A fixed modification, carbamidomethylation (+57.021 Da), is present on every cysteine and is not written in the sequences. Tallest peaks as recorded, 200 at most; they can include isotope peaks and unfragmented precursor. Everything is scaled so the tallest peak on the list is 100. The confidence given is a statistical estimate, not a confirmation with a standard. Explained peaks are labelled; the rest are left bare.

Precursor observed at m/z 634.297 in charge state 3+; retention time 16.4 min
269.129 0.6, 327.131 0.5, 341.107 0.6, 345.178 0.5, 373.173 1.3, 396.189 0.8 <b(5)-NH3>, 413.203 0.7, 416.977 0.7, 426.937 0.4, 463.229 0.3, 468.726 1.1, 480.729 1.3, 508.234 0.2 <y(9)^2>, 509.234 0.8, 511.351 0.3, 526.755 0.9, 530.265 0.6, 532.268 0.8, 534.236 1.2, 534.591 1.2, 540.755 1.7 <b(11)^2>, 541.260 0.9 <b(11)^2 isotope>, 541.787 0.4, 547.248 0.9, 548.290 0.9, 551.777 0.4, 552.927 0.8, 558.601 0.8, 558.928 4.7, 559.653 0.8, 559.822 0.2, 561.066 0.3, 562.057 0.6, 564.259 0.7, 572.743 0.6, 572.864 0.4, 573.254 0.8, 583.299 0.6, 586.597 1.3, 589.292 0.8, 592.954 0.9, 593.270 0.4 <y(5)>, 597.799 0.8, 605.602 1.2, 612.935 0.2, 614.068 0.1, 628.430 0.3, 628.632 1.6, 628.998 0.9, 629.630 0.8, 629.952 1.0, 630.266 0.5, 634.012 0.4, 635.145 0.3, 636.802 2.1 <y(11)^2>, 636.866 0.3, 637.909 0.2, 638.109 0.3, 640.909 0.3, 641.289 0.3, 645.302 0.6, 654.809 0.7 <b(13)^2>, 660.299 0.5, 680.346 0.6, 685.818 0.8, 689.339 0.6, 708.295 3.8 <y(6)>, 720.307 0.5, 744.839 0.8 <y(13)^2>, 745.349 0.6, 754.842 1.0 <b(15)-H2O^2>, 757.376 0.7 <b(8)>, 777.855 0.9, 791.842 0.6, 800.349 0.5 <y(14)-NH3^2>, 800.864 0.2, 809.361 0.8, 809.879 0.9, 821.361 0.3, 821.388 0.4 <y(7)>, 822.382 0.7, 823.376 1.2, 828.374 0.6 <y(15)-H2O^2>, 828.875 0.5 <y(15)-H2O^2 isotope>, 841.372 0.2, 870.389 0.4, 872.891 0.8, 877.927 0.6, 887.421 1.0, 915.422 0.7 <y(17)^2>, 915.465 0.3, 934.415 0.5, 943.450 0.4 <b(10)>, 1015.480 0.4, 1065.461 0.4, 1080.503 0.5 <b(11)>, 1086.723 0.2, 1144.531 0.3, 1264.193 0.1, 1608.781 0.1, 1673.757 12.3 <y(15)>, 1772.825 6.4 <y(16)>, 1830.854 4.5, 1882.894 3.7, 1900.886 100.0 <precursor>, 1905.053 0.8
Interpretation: AGVGQTDKEGHIDMSAER
Chance of being right: 0.90
Close rivals: none found
PTMs: none
Chemical formula: C76H125N25O30S
Calculated mass: 1899.8745 Da
Explained intensity: 68%
Cleavages seen: 11 of 17
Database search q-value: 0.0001
Source protein: Nickel-cobalt-cadmium resistance protein NccB (CCNA_02807, A0A0H3CAR8)
Residues: 65-82
Organism: Caulobacter vibrioides

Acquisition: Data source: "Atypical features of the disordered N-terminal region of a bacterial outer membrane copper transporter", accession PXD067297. Species sampled: Caulobacter vibrioides NA1000. Sample conditions: strain: NA1000; medium: PYE. Digestion was done with trypsin. Instrument of acquisition: timsTOF Pro.